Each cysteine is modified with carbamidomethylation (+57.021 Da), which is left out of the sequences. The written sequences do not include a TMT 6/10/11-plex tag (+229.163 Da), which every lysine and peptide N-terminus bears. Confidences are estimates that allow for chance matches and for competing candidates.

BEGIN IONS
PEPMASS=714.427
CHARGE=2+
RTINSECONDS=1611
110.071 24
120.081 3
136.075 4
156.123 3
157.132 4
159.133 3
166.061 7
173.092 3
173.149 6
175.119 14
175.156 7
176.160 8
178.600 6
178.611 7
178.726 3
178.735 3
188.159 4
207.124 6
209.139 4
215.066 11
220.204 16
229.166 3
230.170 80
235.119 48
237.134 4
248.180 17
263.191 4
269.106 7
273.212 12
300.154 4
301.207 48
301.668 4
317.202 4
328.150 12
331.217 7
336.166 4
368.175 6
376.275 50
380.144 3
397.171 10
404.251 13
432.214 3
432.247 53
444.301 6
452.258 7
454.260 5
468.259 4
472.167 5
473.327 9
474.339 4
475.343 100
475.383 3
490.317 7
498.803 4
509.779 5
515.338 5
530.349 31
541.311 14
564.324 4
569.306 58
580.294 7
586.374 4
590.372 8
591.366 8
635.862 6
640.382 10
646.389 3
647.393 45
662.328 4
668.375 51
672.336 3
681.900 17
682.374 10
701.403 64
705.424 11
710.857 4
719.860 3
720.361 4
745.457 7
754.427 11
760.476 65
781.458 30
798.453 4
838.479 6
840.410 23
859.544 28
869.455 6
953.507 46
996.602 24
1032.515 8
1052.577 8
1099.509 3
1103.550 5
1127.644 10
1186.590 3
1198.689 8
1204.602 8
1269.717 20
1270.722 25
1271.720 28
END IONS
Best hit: AMHVIGDVK
Confidence: confident
Modified residues: only the fixed ones
Chemical formula: C58[13C]8H112N14[15N]2O16S
Calculated monoisotopic mass: 1426.8372 Da
Bonds covered: 8 of 8
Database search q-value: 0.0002
Source protein: Ribose-phosphate pyrophosphokinase (prs, A0A6P1ZM53)
Stretches of unproven order: none
Identified fragments: 110.071 -> Imm-H; 209.139 -> int HV-CO; 230.170 -> whole tag; 237.134 -> int HV; 269.106 -> int MH; 273.212 -> a1; 301.207 -> b1; 368.175 -> int MHV; 376.275 -> y1; 404.251 -> a2; 432.247 -> b2; 475.343 -> y2; 498.803 -> y7^2; 541.311 -> a3; 564.324 -> y8^2; 569.306 -> b3; 590.372 -> y3; 640.382 -> a4; 647.393 -> y4; 668.375 -> b4; 705.424 -> prec-H2O^2; 760.476 -> y5; 781.458 -> b5; 838.479 -> b6; 859.544 -> y6; 953.507 -> b7; 996.602 -> y7; 1052.577 -> b8; 1127.644 -> y8
Apparently also in the isolation window: TIAADPHTAYDYTNK, charge 3, m/z 713.71; its peaks: 444.301 -> b2; 490.317 -> y2; 515.338 -> b3; 586.374 -> b4; 591.366 -> y3; 701.403 -> b5; 754.427 -> y4; 798.453 -> b6; 869.455 -> y5; 1032.515 -> y6; 1103.550 -> y7; 1204.602 -> y8

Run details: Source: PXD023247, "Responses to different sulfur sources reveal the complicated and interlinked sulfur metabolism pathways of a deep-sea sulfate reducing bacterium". Sample organism: Oceanidesulfovibrio marinus. Recorded for this sample: run type: fraction series; strain: CS1; material: cells. Peptides were produced with trypsin as the protease. Spectra were acquired by HCD fragmentation; the instrument was Q Exactive Plus.